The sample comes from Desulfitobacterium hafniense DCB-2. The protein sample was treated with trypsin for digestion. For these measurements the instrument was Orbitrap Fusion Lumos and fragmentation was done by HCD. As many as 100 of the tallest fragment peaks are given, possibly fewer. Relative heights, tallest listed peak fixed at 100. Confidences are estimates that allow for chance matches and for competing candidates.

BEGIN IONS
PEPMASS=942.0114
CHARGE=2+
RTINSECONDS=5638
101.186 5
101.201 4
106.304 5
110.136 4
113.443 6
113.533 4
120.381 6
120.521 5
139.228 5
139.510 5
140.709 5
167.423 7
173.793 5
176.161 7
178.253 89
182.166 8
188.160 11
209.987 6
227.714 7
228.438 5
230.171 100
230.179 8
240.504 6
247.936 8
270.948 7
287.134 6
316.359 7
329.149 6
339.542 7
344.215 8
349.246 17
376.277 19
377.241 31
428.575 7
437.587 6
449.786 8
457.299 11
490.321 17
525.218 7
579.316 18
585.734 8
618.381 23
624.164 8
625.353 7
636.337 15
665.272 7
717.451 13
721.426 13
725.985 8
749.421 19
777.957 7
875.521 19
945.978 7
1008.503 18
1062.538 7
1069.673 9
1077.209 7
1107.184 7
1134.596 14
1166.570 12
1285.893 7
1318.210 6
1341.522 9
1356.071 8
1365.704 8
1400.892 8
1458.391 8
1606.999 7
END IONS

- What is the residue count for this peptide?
  14 residues long.

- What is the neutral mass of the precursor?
  From (m/z − 1.00728) × 2 we get 1882.008 Da.

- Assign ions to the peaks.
  376.277 y1 +K[+229.1629], 490.321 y2 +N, 618.381 y4 +GA, 717.451 y5 +V, 875.521 y7 +GT, 1134.596 y10 +GSD, 377.241 b1 +[+229.1629]-F, 579.316 b2 +W[+15.9949], 636.337 b3 +G, 749.421 b4 +L, 1008.503 b7 +GSD, 1166.570 b9 +GT, 349.246 a1, 721.426 a4, 230.171 cleaved tag

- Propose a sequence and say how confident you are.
  [+229.1629]-FW[+15.9949]GLGSDGTVGANK[+229.1629] - 0.90

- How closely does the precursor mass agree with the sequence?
  The theoretical m/z is 942.0068, which gives an error of +4.9 ppm.

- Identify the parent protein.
  Pyruvate:ferredoxin oxidoreductase (Dhaf_0054, B8FY18), residues 420 to 433 (other genes whose proteins hold it: 1).

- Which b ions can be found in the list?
  b1, b2, b3, b4, b7 and b9.

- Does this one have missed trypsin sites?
  Missed sites: 0.